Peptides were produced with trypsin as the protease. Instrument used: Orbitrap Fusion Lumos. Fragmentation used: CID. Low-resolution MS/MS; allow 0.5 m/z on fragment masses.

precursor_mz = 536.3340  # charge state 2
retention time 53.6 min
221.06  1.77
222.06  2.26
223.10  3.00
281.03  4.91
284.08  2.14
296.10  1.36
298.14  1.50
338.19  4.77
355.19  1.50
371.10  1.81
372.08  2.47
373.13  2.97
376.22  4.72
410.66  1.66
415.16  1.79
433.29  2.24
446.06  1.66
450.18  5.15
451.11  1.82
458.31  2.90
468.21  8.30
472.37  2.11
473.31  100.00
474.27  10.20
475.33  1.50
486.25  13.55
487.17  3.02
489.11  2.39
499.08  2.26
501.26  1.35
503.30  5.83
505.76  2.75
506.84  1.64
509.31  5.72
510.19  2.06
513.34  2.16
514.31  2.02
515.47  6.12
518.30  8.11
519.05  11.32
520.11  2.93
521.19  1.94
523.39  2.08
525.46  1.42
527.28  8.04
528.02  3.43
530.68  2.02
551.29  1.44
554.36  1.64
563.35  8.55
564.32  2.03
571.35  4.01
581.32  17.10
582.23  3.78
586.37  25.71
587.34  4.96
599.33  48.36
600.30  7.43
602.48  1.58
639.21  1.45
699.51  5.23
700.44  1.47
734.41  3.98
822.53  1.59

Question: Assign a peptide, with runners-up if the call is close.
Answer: SPSTLLPK(+229.16) (prob. 0.95)

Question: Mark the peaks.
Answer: 373.13 [b4]; 376.22 [y1]; 468.21 [b5-H2O]; 473.31 [y2]; 474.27 [y2 M+1]; 486.25 [b5]; 487.17 [b5 M+1]; 527.28 [parent-H2O++]; 571.35 [a6]; 581.32 [b6-H2O]; 582.23 [b6-H2O M+1]; 586.37 [y3]; 587.34 [y3 M+1]; 599.33 [b6]; 600.30 [b6 M+1]; 699.51 [y4]; 700.44 [y4 M+1]

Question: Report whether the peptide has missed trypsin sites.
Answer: Zero.

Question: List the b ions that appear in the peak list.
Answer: b4, b5 and b6.

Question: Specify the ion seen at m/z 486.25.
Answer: The annotation at m/z 486.25 is b5, which stands for the first 5 residues (SPSTL), charge 1+.

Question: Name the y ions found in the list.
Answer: y1, y2, y3 and y4.